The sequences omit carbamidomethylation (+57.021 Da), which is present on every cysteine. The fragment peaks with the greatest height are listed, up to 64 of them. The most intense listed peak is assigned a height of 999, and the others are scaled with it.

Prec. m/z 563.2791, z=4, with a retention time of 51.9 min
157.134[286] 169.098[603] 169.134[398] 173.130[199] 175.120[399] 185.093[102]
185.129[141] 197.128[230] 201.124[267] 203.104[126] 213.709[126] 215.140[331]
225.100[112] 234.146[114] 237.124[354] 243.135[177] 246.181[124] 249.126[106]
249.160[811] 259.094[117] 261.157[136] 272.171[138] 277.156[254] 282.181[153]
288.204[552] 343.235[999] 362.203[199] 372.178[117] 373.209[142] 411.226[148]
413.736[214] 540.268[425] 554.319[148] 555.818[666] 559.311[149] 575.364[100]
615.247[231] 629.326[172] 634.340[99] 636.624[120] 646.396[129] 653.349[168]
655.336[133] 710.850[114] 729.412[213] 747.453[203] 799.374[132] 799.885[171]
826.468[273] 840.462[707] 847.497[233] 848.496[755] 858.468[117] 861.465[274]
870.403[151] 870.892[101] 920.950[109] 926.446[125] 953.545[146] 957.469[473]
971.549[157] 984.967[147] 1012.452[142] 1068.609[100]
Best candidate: PAIEEICQSHKPCEIDPVK (0.99)
PTMs: only the fixed ones; Chemical formula: C96H156N26O32S2; Error: +2.3 ppm; Protein match: Ras GTPase-activating protein 3 (RASA3, Q14644); Taxon: Homo sapiens
Peak annotations: 169.098 (b2) | 246.181 (y2) | 282.181 (b3) | 343.235 (y3) | 372.178 (int. IEE) | 411.226 (b4) | 540.268 (b5) | 554.319 (y5-17) | 615.247 (int. PCEID) | 636.624 (b16^3) | 653.349 (b6) | 655.336 (y11^2) | 710.850 (y12-17^2) | 799.374 (y13^2) | 957.469 (y8) | 984.967 (y16^2)

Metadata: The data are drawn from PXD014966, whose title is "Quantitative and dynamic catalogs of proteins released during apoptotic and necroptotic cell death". The sample derives from Homo sapiens. Peptides were generated by digestion with trypsin. Fragmented using HCD.